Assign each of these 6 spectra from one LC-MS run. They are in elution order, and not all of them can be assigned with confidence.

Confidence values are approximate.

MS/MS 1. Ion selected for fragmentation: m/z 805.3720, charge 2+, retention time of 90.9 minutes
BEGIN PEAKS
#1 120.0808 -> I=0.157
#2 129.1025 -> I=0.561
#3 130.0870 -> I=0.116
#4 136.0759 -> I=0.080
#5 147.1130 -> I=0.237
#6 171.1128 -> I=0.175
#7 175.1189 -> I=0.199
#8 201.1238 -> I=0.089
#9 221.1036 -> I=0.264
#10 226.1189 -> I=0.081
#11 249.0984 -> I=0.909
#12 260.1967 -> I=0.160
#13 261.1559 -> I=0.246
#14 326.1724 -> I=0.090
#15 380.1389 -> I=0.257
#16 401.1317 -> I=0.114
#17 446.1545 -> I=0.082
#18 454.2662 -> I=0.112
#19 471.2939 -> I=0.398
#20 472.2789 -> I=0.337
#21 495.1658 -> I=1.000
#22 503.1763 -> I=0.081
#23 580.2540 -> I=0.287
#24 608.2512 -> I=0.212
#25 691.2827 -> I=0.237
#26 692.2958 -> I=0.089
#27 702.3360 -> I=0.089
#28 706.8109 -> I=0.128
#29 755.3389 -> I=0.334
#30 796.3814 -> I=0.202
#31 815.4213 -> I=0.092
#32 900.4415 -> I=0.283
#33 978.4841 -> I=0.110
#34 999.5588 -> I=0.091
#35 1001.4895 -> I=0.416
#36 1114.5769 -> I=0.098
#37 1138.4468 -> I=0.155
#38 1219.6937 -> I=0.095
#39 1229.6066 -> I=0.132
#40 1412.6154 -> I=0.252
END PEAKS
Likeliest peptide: (pyro)-QHM(ox)NVTGEENPLNK (high)
Formula: C66H104N20O25S
Explained intensity: 39%
Source protein: Aminopeptidase B (Rnpep, Q8BMH2)
Peak labels:
BEGIN PEAKS
#1 120.0808 -> I=0.157 <?>
#2 129.1025 -> I=0.561 <y1-H2O>
#3 130.0870 -> I=0.116 <y1-NH3>
#4 136.0759 -> I=0.080 <?>
#5 147.1130 -> I=0.237 <y1>
#6 171.1128 -> I=0.175 <?>
#7 175.1189 -> I=0.199 <?>
#8 201.1238 -> I=0.089 <?>
#9 221.1036 -> I=0.264 <a2>
#10 226.1189 -> I=0.081 <?>
#11 249.0984 -> I=0.909 <b2>
#12 260.1967 -> I=0.160 <?>
#13 261.1559 -> I=0.246 <y2>
#14 326.1724 -> I=0.090 <?>
#15 380.1389 -> I=0.257 <?>
#16 401.1317 -> I=0.114 <?>
#17 446.1545 -> I=0.082 <?>
#18 454.2662 -> I=0.112 <y4-NH3>
#19 471.2939 -> I=0.398 <y4>
#20 472.2789 -> I=0.337 <?>
#21 495.1658 -> I=1.000 <?>
#22 503.1763 -> I=0.081 <?>
#23 580.2540 -> I=0.287 <?>
#24 608.2512 -> I=0.212 <?>
#25 691.2827 -> I=0.237 <?>
#26 692.2958 -> I=0.089 <?>
#27 702.3360 -> I=0.089 <?>
#28 706.8109 -> I=0.128 <?>
#29 755.3389 -> I=0.334 <?>
#30 796.3814 -> I=0.202 <?>
#31 815.4213 -> I=0.092 <?>
#32 900.4415 -> I=0.283 <y8>
#33 978.4841 -> I=0.110 <?>
#34 999.5588 -> I=0.091 <?>
#35 1001.4895 -> I=0.416 <y9>
#36 1114.5769 -> I=0.098 <?>
#37 1138.4468 -> I=0.155 <?>
#38 1219.6937 -> I=0.095 <?>
#39 1229.6066 -> I=0.132 <?>
#40 1412.6154 -> I=0.252 <?>
END PEAKS

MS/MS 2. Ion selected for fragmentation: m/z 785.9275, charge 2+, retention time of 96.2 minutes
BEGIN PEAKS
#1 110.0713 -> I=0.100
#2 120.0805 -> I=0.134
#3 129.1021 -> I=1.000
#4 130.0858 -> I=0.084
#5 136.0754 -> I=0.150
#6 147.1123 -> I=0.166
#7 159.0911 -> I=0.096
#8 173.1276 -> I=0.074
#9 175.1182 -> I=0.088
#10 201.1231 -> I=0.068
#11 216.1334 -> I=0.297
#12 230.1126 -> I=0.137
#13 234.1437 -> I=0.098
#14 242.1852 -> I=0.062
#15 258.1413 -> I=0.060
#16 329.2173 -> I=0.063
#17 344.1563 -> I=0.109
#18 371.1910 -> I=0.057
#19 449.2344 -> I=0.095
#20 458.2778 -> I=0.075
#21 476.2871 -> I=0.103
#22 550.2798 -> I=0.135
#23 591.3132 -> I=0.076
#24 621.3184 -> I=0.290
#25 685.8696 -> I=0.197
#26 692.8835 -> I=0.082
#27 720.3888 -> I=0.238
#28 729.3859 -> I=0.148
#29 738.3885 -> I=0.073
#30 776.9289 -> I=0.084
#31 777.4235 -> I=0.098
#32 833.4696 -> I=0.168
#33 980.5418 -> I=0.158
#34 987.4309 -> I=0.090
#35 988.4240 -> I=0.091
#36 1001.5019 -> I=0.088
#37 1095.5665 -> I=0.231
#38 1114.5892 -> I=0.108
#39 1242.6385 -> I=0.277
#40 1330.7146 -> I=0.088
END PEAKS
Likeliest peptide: ISKFDFLVATSQSK (very high)
Formula: C72H115N17O22
Explained intensity: 76%
Source protein: Synergin gamma (SYNRG, Q9UMZ2)
Peak labels:
BEGIN PEAKS
#1 110.0713 -> I=0.100 <?>
#2 120.0805 -> I=0.134 <imm(F)>
#3 129.1021 -> I=1.000 <y1-H2O>
#4 130.0858 -> I=0.084 <y1-NH3>
#5 136.0754 -> I=0.150 <?>
#6 147.1123 -> I=0.166 <y1>
#7 159.0911 -> I=0.096 <?>
#8 173.1276 -> I=0.074 <a2>
#9 175.1182 -> I=0.088 <?>
#10 201.1231 -> I=0.068 <b2>
#11 216.1334 -> I=0.297 <y2-H2O>
#12 230.1126 -> I=0.137 <?>
#13 234.1437 -> I=0.098 <y2>
#14 242.1852 -> I=0.062 <?>
#15 258.1413 -> I=0.060 <?>
#16 329.2173 -> I=0.063 <b3>
#17 344.1563 -> I=0.109 <?>
#18 371.1910 -> I=0.057 <?>
#19 449.2344 -> I=0.095 <y4>
#20 458.2778 -> I=0.075 <b4-H2O>
#21 476.2871 -> I=0.103 <b4>
#22 550.2798 -> I=0.135 <y5>
#23 591.3132 -> I=0.076 <b5>
#24 621.3184 -> I=0.290 <y6>
#25 685.8696 -> I=0.197 <y12++>
#26 692.8835 -> I=0.082 <?>
#27 720.3888 -> I=0.238 <y7>
#28 729.3859 -> I=0.148 <y13++>
#29 738.3885 -> I=0.073 <b6>
#30 776.9289 -> I=0.084 <precursor-H2O++>
#31 777.4235 -> I=0.098 <precursor-H2O++ iso1>
#32 833.4696 -> I=0.168 <y8>
#33 980.5418 -> I=0.158 <y9>
#34 987.4309 -> I=0.090 <?>
#35 988.4240 -> I=0.091 <?>
#36 1001.5019 -> I=0.088 <?>
#37 1095.5665 -> I=0.231 <y10>
#38 1114.5892 -> I=0.108 <?>
#39 1242.6385 -> I=0.277 <y11>
#40 1330.7146 -> I=0.088 <?>
END PEAKS

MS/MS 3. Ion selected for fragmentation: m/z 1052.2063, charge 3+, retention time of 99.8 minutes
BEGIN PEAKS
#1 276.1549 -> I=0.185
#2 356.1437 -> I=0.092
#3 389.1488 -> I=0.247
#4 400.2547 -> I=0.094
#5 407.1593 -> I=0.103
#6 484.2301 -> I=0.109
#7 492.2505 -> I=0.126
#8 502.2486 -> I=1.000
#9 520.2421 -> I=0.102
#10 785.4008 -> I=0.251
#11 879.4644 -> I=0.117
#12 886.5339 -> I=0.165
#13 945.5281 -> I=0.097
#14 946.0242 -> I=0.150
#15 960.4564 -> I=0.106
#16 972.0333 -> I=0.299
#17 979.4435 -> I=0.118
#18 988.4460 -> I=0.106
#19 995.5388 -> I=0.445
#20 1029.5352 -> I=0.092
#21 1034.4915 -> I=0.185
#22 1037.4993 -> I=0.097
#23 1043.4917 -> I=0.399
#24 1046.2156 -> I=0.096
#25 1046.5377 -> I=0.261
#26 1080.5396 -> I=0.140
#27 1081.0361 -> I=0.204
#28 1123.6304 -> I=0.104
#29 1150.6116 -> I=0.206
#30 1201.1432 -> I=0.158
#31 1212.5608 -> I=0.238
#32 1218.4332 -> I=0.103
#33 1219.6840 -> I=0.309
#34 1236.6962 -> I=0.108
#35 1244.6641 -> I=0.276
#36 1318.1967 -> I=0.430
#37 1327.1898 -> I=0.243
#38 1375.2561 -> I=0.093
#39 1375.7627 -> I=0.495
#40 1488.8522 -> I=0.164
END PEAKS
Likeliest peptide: MSSTIFSTGGKDPLSANHSLKPLPSVPEEK (high)
Formula: C138H224N36O46S
Explained intensity: 67%
Peak labels:
BEGIN PEAKS
#1 276.1549 -> I=0.185 <y2>
#2 356.1437 -> I=0.092 <internal PEE>
#3 389.1488 -> I=0.247 <b4-H2O>
#4 400.2547 -> I=0.094 <?>
#5 407.1593 -> I=0.103 <b4>
#6 484.2301 -> I=0.109 <?>
#7 492.2505 -> I=0.126 <a5>
#8 502.2486 -> I=1.000 <y4>
#9 520.2421 -> I=0.102 <b5>
#10 785.4008 -> I=0.251 <y7>
#11 879.4644 -> I=0.117 <?>
#12 886.5339 -> I=0.165 <?>
#13 945.5281 -> I=0.097 <?>
#14 946.0242 -> I=0.150 <?>
#15 960.4564 -> I=0.106 <?>
#16 972.0333 -> I=0.299 <y18++>
#17 979.4435 -> I=0.118 <?>
#18 988.4460 -> I=0.106 <?>
#19 995.5388 -> I=0.445 <y9>
#20 1029.5352 -> I=0.092 <y19++>
#21 1034.4915 -> I=0.185 <?>
#22 1037.4993 -> I=0.097 <?>
#23 1043.4917 -> I=0.399 <?>
#24 1046.2156 -> I=0.096 <precursor-H2O+++>
#25 1046.5377 -> I=0.261 <precursor-NH3+++>
#26 1080.5396 -> I=0.140 <b21++>
#27 1081.0361 -> I=0.204 <b21++ iso1>
#28 1123.6304 -> I=0.104 <y10>
#29 1150.6116 -> I=0.206 <y22++>
#30 1201.1432 -> I=0.158 <y23++>
#31 1212.5608 -> I=0.238 <b12>
#32 1218.4332 -> I=0.103 <?>
#33 1219.6840 -> I=0.309 <y11-NH3>
#34 1236.6962 -> I=0.108 <?>
#35 1244.6641 -> I=0.276 <y24++>
#36 1318.1967 -> I=0.430 <y25++>
#37 1327.1898 -> I=0.243 <b26++>
#38 1375.2561 -> I=0.093 <?>
#39 1375.7627 -> I=0.495 <?>
#40 1488.8522 -> I=0.164 <?>
END PEAKS

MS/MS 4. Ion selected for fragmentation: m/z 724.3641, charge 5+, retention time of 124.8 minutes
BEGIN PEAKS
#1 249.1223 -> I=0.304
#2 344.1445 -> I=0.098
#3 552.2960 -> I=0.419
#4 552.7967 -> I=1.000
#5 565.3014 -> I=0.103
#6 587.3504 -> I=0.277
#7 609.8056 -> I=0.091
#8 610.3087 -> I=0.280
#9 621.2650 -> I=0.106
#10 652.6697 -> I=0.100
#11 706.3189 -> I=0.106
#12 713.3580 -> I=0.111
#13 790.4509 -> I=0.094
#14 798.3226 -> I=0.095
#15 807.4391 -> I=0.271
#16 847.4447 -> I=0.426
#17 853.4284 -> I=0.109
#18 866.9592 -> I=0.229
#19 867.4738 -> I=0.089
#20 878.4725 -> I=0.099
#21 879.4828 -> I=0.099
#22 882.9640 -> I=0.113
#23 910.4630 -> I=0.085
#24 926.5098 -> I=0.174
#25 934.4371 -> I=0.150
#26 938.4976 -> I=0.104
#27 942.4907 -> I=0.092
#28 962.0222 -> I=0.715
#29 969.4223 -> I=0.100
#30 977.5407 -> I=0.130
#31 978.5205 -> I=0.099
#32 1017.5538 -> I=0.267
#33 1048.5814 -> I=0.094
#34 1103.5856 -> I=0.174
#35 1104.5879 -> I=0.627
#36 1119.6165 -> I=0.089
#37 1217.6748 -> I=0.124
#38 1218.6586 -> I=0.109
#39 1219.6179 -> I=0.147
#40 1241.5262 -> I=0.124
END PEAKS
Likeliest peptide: GISEDSHLESLQDVGQSAAPTFMISPETVTGTGKK (low)
Peak labels:
BEGIN PEAKS
#1 249.1223 -> I=0.304 <?>
#2 344.1445 -> I=0.098 <?>
#3 552.2960 -> I=0.419 <?>
#4 552.7967 -> I=1.000 <y11++>
#5 565.3014 -> I=0.103 <y16+++>
#6 587.3504 -> I=0.277 <?>
#7 609.8056 -> I=0.091 <?>
#8 610.3087 -> I=0.280 <?>
#9 621.2650 -> I=0.106 <?>
#10 652.6697 -> I=0.100 <?>
#11 706.3189 -> I=0.106 <b13++>
#12 713.3580 -> I=0.111 <?>
#13 790.4509 -> I=0.094 <?>
#14 798.3226 -> I=0.095 <?>
#15 807.4391 -> I=0.271 <?>
#16 847.4447 -> I=0.426 <y16++>
#17 853.4284 -> I=0.109 <?>
#18 866.9592 -> I=0.229 <?>
#19 867.4738 -> I=0.089 <?>
#20 878.4725 -> I=0.099 <?>
#21 879.4828 -> I=0.099 <?>
#22 882.9640 -> I=0.113 <y17++>
#23 910.4630 -> I=0.085 <?>
#24 926.5098 -> I=0.174 <?>
#25 934.4371 -> I=0.150 <?>
#26 938.4976 -> I=0.104 <?>
#27 942.4907 -> I=0.092 <?>
#28 962.0222 -> I=0.715 <?>
#29 969.4223 -> I=0.100 <?>
#30 977.5407 -> I=0.130 <?>
#31 978.5205 -> I=0.099 <?>
#32 1017.5538 -> I=0.267 <y10>
#33 1048.5814 -> I=0.094 <?>
#34 1103.5856 -> I=0.174 <?>
#35 1104.5879 -> I=0.627 <y11>
#36 1119.6165 -> I=0.089 <?>
#37 1217.6748 -> I=0.124 <y12>
#38 1218.6586 -> I=0.109 <?>
#39 1219.6179 -> I=0.147 <?>
#40 1241.5262 -> I=0.124 <?>
END PEAKS

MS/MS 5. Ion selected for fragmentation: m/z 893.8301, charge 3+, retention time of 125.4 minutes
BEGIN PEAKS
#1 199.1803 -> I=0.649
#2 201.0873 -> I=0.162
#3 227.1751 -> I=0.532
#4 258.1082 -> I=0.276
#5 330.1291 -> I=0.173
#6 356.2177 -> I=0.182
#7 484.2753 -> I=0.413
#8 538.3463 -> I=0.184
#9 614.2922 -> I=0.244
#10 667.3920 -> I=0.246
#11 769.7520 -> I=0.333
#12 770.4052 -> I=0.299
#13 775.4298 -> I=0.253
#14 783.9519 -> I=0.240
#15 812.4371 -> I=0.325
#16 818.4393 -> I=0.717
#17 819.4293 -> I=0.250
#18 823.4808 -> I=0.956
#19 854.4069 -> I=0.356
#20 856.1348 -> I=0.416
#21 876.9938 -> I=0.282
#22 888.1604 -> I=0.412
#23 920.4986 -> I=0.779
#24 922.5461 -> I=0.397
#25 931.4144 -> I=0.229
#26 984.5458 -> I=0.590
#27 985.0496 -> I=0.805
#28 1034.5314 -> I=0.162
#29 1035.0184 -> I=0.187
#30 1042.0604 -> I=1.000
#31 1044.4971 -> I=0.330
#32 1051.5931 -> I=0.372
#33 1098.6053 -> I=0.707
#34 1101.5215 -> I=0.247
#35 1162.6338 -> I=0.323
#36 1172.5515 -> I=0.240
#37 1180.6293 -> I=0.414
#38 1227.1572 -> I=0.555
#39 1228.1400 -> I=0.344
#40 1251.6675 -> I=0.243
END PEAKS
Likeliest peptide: ILEQIDKSGELISLREEVTHLTR (high)
Formula: C116H199N33O39
Explained intensity: 49%
Source protein: Sperm-associated antigen 5 (SPAG5, Q96R06)
Peak labels:
BEGIN PEAKS
#1 199.1803 -> I=0.649 <a2>
#2 201.0873 -> I=0.162 <?>
#3 227.1751 -> I=0.532 <b2>
#4 258.1082 -> I=0.276 <internal EQ>
#5 330.1291 -> I=0.173 <?>
#6 356.2177 -> I=0.182 <b3>
#7 484.2753 -> I=0.413 <b4>
#8 538.3463 -> I=0.184 <?>
#9 614.2922 -> I=0.244 <?>
#10 667.3920 -> I=0.246 <?>
#11 769.7520 -> I=0.333 <?>
#12 770.4052 -> I=0.299 <?>
#13 775.4298 -> I=0.253 <?>
#14 783.9519 -> I=0.240 <y13++>
#15 812.4371 -> I=0.325 <?>
#16 818.4393 -> I=0.717 <y21+++>
#17 819.4293 -> I=0.250 <?>
#18 823.4808 -> I=0.956 <?>
#19 854.4069 -> I=0.356 <?>
#20 856.1348 -> I=0.416 <y22+++>
#21 876.9938 -> I=0.282 <?>
#22 888.1604 -> I=0.412 <precursor-NH3+++>
#23 920.4986 -> I=0.779 <y16++>
#24 922.5461 -> I=0.397 <?>
#25 931.4144 -> I=0.229 <?>
#26 984.5458 -> I=0.590 <b9>
#27 985.0496 -> I=0.805 <?>
#28 1034.5314 -> I=0.162 <?>
#29 1035.0184 -> I=0.187 <?>
#30 1042.0604 -> I=1.000 <y18++>
#31 1044.4971 -> I=0.330 <?>
#32 1051.5931 -> I=0.372 <?>
#33 1098.6053 -> I=0.707 <y19++>
#34 1101.5215 -> I=0.247 <?>
#35 1162.6338 -> I=0.323 <y20++>
#36 1172.5515 -> I=0.240 <?>
#37 1180.6293 -> I=0.414 <?>
#38 1227.1572 -> I=0.555 <y21++>
#39 1228.1400 -> I=0.344 <?>
#40 1251.6675 -> I=0.243 <?>
END PEAKS
Probable co-eluting peptide: TFEHVTSEIGAEEAEEVGVEHLLR, 3+, precursor 894.44. Ions: 538.3463 = y4; 614.2922 = b5; 667.3920 = y5; 823.4808 = y7; 922.5461 = y8; 931.4144 = b8; 1044.4971 = b9; 1051.5931 = y9; 1101.5215 = b10; 1172.5515 = b11; 1180.6293 = y10; 1251.6675 = y11

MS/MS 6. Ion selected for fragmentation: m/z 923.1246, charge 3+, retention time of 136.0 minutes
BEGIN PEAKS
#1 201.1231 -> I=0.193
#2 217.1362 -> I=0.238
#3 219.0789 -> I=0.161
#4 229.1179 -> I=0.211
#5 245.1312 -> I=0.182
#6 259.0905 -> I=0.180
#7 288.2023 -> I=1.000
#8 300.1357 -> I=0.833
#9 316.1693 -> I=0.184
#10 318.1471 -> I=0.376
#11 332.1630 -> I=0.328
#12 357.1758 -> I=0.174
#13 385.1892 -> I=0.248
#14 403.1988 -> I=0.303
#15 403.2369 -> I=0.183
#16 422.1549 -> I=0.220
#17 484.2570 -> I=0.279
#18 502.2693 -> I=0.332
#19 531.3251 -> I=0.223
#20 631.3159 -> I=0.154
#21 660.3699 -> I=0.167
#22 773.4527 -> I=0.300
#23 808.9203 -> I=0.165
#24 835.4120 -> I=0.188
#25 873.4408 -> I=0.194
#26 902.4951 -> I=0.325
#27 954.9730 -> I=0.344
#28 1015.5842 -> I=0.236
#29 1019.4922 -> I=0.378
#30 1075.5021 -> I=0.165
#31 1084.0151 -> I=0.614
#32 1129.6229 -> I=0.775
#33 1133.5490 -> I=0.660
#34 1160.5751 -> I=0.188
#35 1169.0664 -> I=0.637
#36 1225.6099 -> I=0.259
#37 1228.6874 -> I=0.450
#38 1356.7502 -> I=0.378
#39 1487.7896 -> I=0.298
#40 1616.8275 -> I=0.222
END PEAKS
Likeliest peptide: VSMLAVEEYEEMQVNLELEKDLR (very high)
Formula: C119H195N29O42S2
Explained intensity: 93%
Source protein: Shootin-1 (SHTN1, A0MZ66)
Peak labels:
BEGIN PEAKS
#1 201.1231 -> I=0.193 <internal VE-CO>
#2 217.1362 -> I=0.238 <internal ML-CO>
#3 219.0789 -> I=0.161 <internal SM>
#4 229.1179 -> I=0.211 <internal VE>
#5 245.1312 -> I=0.182 <internal ML>
#6 259.0905 -> I=0.180 <internal EE>
#7 288.2023 -> I=1.000 <y2>
#8 300.1357 -> I=0.833 <b3-H2O>
#9 316.1693 -> I=0.184 <internal MLA>
#10 318.1471 -> I=0.376 <b3>
#11 332.1630 -> I=0.328 <internal SML>
#12 357.1758 -> I=0.174 <internal NLE>
#13 385.1892 -> I=0.248 <?>
#14 403.1988 -> I=0.303 <internal SMLA>
#15 403.2369 -> I=0.183 <?>
#16 422.1549 -> I=0.220 <internal EEY>
#17 484.2570 -> I=0.279 <b5-H2O>
#18 502.2693 -> I=0.332 <b5>
#19 531.3251 -> I=0.223 <y4>
#20 631.3159 -> I=0.154 <?>
#21 660.3699 -> I=0.167 <y5>
#22 773.4527 -> I=0.300 <y6>
#23 808.9203 -> I=0.165 <y13++>
#24 835.4120 -> I=0.188 <?>
#25 873.4408 -> I=0.194 <y14++>
#26 902.4951 -> I=0.325 <y7>
#27 954.9730 -> I=0.344 <y15++>
#28 1015.5842 -> I=0.236 <y8>
#29 1019.4922 -> I=0.378 <y16++>
#30 1075.5021 -> I=0.165 <y17-NH3++>
#31 1084.0151 -> I=0.614 <y17++>
#32 1129.6229 -> I=0.775 <y9>
#33 1133.5490 -> I=0.660 <y18++>
#34 1160.5751 -> I=0.188 <?>
#35 1169.0664 -> I=0.637 <y19++>
#36 1225.6099 -> I=0.259 <y20++>
#37 1228.6874 -> I=0.450 <y10>
#38 1356.7502 -> I=0.378 <y11>
#39 1487.7896 -> I=0.298 <y12>
#40 1616.8275 -> I=0.222 <y13>
END PEAKS

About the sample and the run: Species listed for the study: Homo sapiens and Mus musculus. Cleavage enzyme: trypsin. Tandem mass spectra were obtained on Q Exactive.